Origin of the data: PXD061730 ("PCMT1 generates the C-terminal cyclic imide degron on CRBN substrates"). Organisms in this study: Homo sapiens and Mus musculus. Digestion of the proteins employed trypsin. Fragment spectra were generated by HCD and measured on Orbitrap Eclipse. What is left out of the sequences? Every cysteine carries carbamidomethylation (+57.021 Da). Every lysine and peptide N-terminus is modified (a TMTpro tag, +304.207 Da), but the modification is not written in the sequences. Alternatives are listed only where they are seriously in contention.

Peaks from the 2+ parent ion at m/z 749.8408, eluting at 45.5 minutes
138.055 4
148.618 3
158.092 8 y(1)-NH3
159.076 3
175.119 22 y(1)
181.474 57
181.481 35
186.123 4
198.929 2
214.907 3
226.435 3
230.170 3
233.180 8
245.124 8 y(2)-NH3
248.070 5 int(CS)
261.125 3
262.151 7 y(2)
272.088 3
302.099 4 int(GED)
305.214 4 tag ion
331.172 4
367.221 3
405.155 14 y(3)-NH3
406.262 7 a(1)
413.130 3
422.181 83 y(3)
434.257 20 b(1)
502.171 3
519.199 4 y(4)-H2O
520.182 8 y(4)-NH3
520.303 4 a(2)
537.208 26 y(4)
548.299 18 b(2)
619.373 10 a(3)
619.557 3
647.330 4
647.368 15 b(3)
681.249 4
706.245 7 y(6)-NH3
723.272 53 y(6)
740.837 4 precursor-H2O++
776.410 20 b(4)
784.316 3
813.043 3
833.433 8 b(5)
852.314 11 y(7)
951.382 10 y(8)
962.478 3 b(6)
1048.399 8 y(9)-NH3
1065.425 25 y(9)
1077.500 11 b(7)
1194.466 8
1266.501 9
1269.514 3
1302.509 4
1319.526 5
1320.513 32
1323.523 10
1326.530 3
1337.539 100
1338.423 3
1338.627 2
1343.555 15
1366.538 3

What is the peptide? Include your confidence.
ENVEGEDCSR, very high

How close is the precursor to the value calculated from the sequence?
Theoretical m/z = 749.8418, thus error = -1.3 ppm.

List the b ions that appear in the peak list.
b1, b2, b3, b4, b5, b6 and b7.

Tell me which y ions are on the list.
y1, y2, y3, y4, y6, y7, y8 and y9.

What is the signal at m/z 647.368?
The identity of the m/z 647.368 peak is b(3): the first 3 residues (ENV), charge 1+.